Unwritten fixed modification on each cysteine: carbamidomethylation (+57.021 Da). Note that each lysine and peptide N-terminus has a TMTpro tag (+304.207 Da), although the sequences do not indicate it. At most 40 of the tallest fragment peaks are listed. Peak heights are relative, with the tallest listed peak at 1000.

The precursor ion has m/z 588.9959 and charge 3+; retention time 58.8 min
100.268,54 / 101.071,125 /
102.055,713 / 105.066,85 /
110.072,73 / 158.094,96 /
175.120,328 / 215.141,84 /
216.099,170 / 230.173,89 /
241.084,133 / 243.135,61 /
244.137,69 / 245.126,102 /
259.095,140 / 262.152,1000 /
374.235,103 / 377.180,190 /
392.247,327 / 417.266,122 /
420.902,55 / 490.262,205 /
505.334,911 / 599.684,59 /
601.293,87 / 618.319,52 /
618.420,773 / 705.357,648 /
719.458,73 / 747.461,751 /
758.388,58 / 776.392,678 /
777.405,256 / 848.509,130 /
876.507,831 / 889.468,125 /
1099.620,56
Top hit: SLLEELASQLDSR (99%)
PTMs: only the fixed ones
Theoretical neutral mass: 1763.9590 Da
Explained intensity: 90%
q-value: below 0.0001
Species: Mus musculus
Stretches of unproven order: none
Fragment annotation:
* 101.07 = imm Q
* 102.06 = imm E
* 158.09 = y1-17
* 175.12 = y1
* 215.14 = internal-LE-28
* 216.10 = internal-SQ
* 241.08 = internal-EE-18
* 243.14 = internal-LE
* 244.14 = y2-18
* 245.13 = y2-17
* 259.10 = internal-EE
* 262.15 = y2
* 377.18 = y3
* 392.25 = b1
* 490.26 = y4
* 505.33 = b2
* 601.29 = y5-17
* 618.32 = y5
* 618.42 = b3
* 705.36 = y6
* 747.46 = b4
* 758.39 = y7-18
* 776.39 = y7
* 848.51 = a5
* 876.51 = b5
* 889.47 = y8

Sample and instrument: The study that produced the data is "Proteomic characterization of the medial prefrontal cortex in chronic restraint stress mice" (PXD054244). Sampled organism(s): Mus musculus. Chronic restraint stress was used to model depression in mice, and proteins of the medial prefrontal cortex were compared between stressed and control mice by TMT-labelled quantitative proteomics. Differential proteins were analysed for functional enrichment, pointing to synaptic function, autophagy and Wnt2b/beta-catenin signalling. Recorded for this sample: material: medial prefrontal cortex. Proteolysis: trypsin. Tandem mass spectra were obtained on Orbitrap Fusion Lumos.